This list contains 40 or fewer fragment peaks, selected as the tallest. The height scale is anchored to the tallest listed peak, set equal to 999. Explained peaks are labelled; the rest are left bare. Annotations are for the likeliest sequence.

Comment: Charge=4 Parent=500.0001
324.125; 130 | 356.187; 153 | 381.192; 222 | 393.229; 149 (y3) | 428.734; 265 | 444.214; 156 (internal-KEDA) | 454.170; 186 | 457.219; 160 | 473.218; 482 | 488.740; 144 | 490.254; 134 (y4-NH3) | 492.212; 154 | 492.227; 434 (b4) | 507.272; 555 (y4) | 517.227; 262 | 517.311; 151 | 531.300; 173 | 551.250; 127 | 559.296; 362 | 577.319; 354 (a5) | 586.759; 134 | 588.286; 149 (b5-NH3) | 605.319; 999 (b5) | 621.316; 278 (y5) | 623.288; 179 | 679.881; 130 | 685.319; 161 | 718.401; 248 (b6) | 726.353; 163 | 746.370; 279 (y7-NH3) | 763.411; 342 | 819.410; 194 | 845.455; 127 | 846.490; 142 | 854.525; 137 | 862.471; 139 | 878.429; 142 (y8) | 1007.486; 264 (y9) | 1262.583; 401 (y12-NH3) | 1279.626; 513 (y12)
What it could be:
1) HPEQLISGKEDAANNFAR (confidence 90%)
PTMs: none | Chemical formula: C85H133N27O29 | Calculated mass: 1995.9763 Da | Precursor mass error: -2.5 ppm | Explained intensity: 51% | Cleavages seen: 8 of 17 | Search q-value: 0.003 | Precursor neutral mass: 1995.971 Da | Termini: one end was not made by the enzyme | Order not fixed by the main ion series: H1-Q4, S7-K9, D11-A13, F16-R18

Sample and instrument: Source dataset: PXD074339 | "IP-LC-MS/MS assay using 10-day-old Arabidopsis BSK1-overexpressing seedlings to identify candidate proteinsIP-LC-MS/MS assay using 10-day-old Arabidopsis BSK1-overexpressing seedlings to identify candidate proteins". Sample: Arabidopsis thaliana. Experimental condition: material: seedlings; time: 10 days; extract: anti-GFP immunoprecipitation. Protease for the digest: trypsin. Mass spectrometer timsTOF Pro, fragmentation CID.